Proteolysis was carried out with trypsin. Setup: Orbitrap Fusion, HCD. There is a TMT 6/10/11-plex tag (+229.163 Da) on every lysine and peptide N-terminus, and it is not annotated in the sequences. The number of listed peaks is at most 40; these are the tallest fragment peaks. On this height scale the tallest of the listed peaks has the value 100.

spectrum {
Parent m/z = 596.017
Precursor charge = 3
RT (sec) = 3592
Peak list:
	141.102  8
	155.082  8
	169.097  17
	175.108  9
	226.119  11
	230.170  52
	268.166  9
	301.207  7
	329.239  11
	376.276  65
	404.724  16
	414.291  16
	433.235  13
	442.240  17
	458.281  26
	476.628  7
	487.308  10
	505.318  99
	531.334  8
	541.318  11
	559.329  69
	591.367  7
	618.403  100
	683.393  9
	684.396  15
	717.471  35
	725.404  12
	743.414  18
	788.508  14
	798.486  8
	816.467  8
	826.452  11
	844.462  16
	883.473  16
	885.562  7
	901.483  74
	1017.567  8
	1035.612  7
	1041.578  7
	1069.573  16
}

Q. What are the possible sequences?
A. VETPSTGPAVIEK - near certain, 99%

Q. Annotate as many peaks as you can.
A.
  618.403 y3
  505.318 y2
  901.483 b7
  559.329 b3
  376.276 y1
  230.170 cleaved tag
  717.471 y4
  458.281 b2
  743.414 b5
  169.097 PA internal
  844.462 b6
  1069.573 b9
  883.473 b7-H2O
  788.508 y5
  725.404 b5-H2O
  826.452 b6-H2O
  226.119 GPA internal
  329.239 b1
  541.318 b3-H2O
  487.308 y2-H2O
  268.166 PAV internal
  155.082 GP internal
  816.467 a6
  141.102 PA-CO internal
  531.334 a3
  1041.578 a9
  885.562 y6

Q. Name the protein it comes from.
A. Peptidyl-prolyl cis-trans isomerase E (cyp33, Q9V3G3), residues 121 to 133.